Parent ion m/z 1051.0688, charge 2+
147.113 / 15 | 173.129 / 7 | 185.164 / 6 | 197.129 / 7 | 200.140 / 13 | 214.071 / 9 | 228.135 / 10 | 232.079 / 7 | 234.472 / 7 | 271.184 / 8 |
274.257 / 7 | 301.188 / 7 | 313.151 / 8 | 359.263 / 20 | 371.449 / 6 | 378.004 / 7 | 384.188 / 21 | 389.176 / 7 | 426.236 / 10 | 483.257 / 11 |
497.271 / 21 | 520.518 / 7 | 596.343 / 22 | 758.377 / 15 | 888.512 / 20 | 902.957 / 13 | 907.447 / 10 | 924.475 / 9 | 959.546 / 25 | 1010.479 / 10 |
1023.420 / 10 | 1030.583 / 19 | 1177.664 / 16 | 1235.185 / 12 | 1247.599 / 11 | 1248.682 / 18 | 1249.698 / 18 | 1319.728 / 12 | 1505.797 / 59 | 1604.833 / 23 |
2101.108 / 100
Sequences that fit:
1. LPTNAVGEAAFAASNTNIVIK: 0.99
Chemical formula: C93H153N25O30; Theoretical neutral mass: 2100.1215 Da; Explained intensity: 56%; Cleavages seen: 11 of 20; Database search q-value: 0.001; Residues whose order the peaks leave open: L1-N4, G7-E8, S14-I18, V19-I20
Matched peaks:
147.113  y1 +K
359.263  y3 +VI
888.512  y8
959.546  y9 +A
1030.583  y10 +A
1177.664  y11 +F
1248.682  y12 +A
1319.728  y13 +A
1505.797  y15 +GE
1604.833  y16 +V
426.236  b4
497.271  b5 +A
596.343  b6 +V
924.475  b10
907.447  b10-NH3
200.140  int NI-CO
228.135  int NI
313.151  int PTN
384.188  int PTNA
483.257  int PTNAV

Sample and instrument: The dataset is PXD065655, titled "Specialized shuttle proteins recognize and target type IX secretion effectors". The material is from Flavobacterium johnsoniae. Recorded for this sample: strain: CJ1827 (streptomycin-resistant derivative of ATCC 17061); material: cell lysate; medium: Casitone Yeast Extract (CYE); extract: anti-GFP co-immunoprecipitation after DSSO cross-linking. Cleaved with trypsin. The mass spectrometer used for acquisition was Q Exactive Plus. Fragments with a clear isotope pattern were recalculated as singly charged ions.